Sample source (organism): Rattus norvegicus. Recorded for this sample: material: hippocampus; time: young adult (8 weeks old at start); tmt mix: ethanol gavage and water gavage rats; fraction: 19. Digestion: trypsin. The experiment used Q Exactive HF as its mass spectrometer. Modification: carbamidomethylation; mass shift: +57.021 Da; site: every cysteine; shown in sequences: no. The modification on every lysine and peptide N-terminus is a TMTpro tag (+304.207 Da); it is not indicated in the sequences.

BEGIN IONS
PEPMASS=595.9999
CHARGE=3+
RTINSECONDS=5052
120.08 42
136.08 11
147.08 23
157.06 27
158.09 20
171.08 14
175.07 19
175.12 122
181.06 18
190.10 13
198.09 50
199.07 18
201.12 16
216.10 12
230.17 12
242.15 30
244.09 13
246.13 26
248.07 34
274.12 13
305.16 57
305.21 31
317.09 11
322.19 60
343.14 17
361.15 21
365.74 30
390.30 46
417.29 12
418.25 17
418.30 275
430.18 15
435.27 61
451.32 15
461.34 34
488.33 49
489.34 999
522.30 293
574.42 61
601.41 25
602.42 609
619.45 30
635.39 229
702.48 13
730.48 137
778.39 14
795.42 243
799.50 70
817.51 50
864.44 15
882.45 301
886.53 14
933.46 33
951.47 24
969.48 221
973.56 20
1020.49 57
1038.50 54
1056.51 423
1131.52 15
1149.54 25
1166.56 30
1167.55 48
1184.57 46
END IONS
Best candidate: LALQSSSCLSLFR
Estimated confidence: near certain
Lower-ranked matches: n/a
PTMs: only the fixed ones; Formula: C72[13C]7H133N19[15N]2O23S; Intensity explained: 92%; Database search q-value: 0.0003; Protein match: Nck-associated protein 1 (Nckap1, P55161); Species: Rattus norvegicus; Order not fixed by the main ion series: none
Fragment annotation: 120.08 Imm-F; 147.08 int. SS-CO; 157.06 int. SS-H2O; 158.09 y1-NH3; 175.07 int. SS; 175.12 y1; 198.09 int. QS-H2O; 201.12 int. LS; 216.10 int. QS; 242.15 int. LQ; 246.13 int. CL-CO; 248.07 int. SC; 274.12 int. CL; 305.16 y2-NH3; 305.21 whole tag; 322.19 y2; 343.14 int. SCL-H2O; 361.15 int. SCL; 390.30 a1; 418.25 y3-NH3; 418.30 b1; 435.27 y3; 461.34 a2; 489.34 b2; 522.30 y4; 574.42 a3; 602.42 b3; 635.39 y5; 702.48 a4; 730.48 b4; 778.39 y6-NH3; 795.42 y6; 799.50 b5-H2O; 817.51 b5; 864.44 y7-H2O; 882.45 y7; 886.53 b6-H2O; 951.47 y8-H2O; 969.48 y8; 973.56 b7-H2O; 1038.50 y9-H2O; 1056.51 y9; 1166.56 y10-H2O; 1167.55 y10-NH3; 1184.57 y10